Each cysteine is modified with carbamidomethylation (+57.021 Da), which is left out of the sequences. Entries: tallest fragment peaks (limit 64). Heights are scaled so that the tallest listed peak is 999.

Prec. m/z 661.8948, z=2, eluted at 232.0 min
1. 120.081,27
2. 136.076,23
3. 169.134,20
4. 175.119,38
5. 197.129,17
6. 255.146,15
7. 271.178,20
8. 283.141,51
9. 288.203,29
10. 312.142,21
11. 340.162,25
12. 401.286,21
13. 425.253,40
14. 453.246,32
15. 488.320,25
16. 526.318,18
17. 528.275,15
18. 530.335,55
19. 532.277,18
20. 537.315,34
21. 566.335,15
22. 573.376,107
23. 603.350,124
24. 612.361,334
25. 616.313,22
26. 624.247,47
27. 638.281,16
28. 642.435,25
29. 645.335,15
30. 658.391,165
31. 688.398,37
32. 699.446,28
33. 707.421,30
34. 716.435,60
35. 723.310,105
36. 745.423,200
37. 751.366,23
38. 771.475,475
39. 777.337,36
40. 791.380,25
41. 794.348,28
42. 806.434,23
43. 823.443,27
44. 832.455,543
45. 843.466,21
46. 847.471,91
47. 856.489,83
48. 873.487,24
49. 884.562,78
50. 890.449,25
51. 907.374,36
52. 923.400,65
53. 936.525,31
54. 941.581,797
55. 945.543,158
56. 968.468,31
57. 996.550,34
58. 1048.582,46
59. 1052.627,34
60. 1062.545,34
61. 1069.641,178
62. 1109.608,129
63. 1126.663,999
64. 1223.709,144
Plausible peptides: {"VPGQGIIQEILR": "confident"}
Molecular formula: C59H103N17O17 | Calculated monoisotopic mass: 1321.7718 Da | Precursor error: +2.5 ppm | Bond coverage: 11 of 11 | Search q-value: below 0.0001 | From protein: Rhoptry protein 4 (ROP4, Q5Y808) | Location: 203-214 | Precursor neutral mass: 1321.775 Da | Residues whose order the peaks leave open: none
Fragment matches:
1. 120.081,27 <unknown>
2. 136.076,23 <unknown>
3. 169.134,20 <a2>
4. 175.119,38 <y1>
5. 197.129,17 <b2>
6. 255.146,15 <unknown>
7. 271.178,20 <y2-NH3>
8. 283.141,51 <PGQ internal>
9. 288.203,29 <y2>
10. 312.142,21 <unknown>
11. 340.162,25 <PGQG internal>
12. 401.286,21 <y3>
13. 425.253,40 <unknown>
14. 453.246,32 <PGQGI internal>
15. 488.320,25 <unknown>
16. 526.318,18 <y9-H2O^2>
17. 528.275,15 <unknown>
18. 530.335,55 <y4>
19. 532.277,18 <unknown>
20. 537.315,34 <unknown>
21. 566.335,15 <PGQGII internal>
22. 573.376,107 <unknown>
23. 603.350,124 <y11-H2O^2>
24. 612.361,334 <y11^2>
25. 616.313,22 <unknown>
26. 624.247,47 <unknown>
27. 638.281,16 <unknown>
28. 642.435,25 <unknown>
29. 645.335,15 <unknown>
30. 658.391,165 <y5>
31. 688.398,37 <unknown>
32. 699.446,28 <unknown>
33. 707.421,30 <unknown>
34. 716.435,60 <unknown>
35. 723.310,105 <unknown>
36. 745.423,200 <unknown>
37. 751.366,23 <unknown>
38. 771.475,475 <y6>
39. 777.337,36 <unknown>
40. 791.380,25 <unknown>
41. 794.348,28 <unknown>
42. 806.434,23 <unknown>
43. 823.443,27 <unknown>
44. 832.455,543 <unknown>
45. 843.466,21 <unknown>
46. 847.471,91 <unknown>
47. 856.489,83 <unknown>
48. 873.487,24 <unknown>
49. 884.562,78 <y7>
50. 890.449,25 <unknown>
51. 907.374,36 <unknown>
52. 923.400,65 <unknown>
53. 936.525,31 <unknown>
54. 941.581,797 <y8>
55. 945.543,158 <unknown>
56. 968.468,31 <unknown>
57. 996.550,34 <unknown>
58. 1048.582,46 <unknown>
59. 1052.627,34 <unknown>
60. 1062.545,34 <unknown>
61. 1069.641,178 <y9>
62. 1109.608,129 <unknown>
63. 1126.663,999 <y10>
64. 1223.709,144 <y11>
Another precursor seems to contribute: NYM(ox)AQVAEILSGDSVVLR, charge 3, m/z 661.01; its peaks: y5 573.38, b5 624.25, y6 688.40, b6 723.31, y7 745.42, b7 794.35, y8 832.46, b8 923.40, y9 945.54

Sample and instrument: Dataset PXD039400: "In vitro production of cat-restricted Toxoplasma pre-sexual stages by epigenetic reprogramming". The study's record names Homo sapiens and Toxoplasma gondii RH. The sample: strain: RH AP2XII-1 mAID / AP2XI-2 mAID; material: infected human foreskin fibroblast cells; genotype: AP2XII-1 and AP2XI-2 conditional double knockdown (auxin-inducible degron); treatment: indole-3-acetic acid (AP2 depletion); time: 48 h; medium: DMEM with 10% fetal bovine serum. Cleaved with trypsin. What were the spectra measured on? Q Exactive HF.